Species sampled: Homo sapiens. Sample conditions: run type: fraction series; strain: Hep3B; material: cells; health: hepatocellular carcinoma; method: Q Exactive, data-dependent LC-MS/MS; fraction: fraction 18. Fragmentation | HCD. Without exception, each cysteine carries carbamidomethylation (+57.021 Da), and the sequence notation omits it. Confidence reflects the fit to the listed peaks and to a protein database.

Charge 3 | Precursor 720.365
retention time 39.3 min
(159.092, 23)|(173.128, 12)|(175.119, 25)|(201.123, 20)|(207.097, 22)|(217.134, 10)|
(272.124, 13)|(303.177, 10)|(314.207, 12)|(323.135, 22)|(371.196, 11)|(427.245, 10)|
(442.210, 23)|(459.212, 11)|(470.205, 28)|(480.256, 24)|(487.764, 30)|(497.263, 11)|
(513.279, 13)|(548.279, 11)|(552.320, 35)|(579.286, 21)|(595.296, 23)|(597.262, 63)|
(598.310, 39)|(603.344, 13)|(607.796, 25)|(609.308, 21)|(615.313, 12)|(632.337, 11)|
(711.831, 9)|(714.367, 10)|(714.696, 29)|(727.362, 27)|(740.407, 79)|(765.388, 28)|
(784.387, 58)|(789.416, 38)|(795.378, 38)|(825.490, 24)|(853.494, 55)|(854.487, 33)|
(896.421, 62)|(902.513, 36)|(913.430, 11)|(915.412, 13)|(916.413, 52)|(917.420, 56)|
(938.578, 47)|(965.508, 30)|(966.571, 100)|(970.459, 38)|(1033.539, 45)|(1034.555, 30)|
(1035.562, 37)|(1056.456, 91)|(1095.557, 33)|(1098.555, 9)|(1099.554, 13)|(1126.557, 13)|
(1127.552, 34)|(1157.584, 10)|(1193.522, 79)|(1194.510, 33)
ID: RVEGALNLLHCTWEGTFR, probability 99%
Molecular formula: C95H147N29O27S; Monoisotopic mass: 2158.0742 Da; Explained intensity: 44%; Cleavages seen: 10 of 17; Protein match: Suppressor of tumorigenicity 7 protein (ST7, Q9NRC1); Protein positions: 454-471; Neutral mass: 2158.073 Da; Residues whose order the peaks leave open: R1-A5, L6-N7, G15-F17
Labelled peaks: 159.092: immonium W, 175.119: y1, 427.245: b8 2+, 480.256: y4, 513.279: b5, 552.320: b10 2+, 597.262: y9 2+, 609.308: y5, 632.337: b11 2+, 714.367: parent-H2O 3+, 714.696: parent-NH3 3+, 740.407: b7, 795.378: y6, 825.490: a8, 853.494: b8, 896.421: y7, 938.578: a9, 966.571: b9, 1056.456: y8, 1193.522: y9